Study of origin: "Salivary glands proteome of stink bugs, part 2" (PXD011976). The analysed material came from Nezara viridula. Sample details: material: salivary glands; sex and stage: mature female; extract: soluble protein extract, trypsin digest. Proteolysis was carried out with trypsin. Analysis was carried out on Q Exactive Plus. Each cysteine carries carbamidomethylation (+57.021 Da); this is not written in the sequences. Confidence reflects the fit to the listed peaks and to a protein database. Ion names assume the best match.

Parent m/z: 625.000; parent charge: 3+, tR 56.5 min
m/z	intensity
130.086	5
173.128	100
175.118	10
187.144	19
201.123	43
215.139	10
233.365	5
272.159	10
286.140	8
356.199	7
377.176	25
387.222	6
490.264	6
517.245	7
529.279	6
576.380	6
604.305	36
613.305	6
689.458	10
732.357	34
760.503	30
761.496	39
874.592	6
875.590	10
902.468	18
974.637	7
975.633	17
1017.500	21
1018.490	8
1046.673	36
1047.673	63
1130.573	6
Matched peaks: [(175.118, "y1+ +R"), (377.176, "y3+ +SD"), (490.264, "y4+ +L"), (604.305, "y5+ +N"), (732.357, "y6+ +Q"), (902.468, "y8+ +GL"), (1017.500, "y9+ +D"), (1130.573, "y10+ +L"), (215.139, "b2+ +TL"), (272.159, "b3+ +G"), (517.245, "b5+ +NM"), (613.305, "b6-NH3+"), (187.144, "a2+"), (286.140, "internal-LDG")]
Leading candidate: TLGNMLILDGLQNLSDR
Posterior probability: 0.99
Not ruled out: none close
Calculated monoisotopic mass: 1871.9775 Da | Explained intensity: 35% | Backbone bonds with an ion: 11 of 16 | Protein match: PABS domain-containing protein (NEZAVI_LOCUS11106, A0A9P0HGS0) | Protein's organism: Nezara viridula | Neutral mass: 1871.978 Da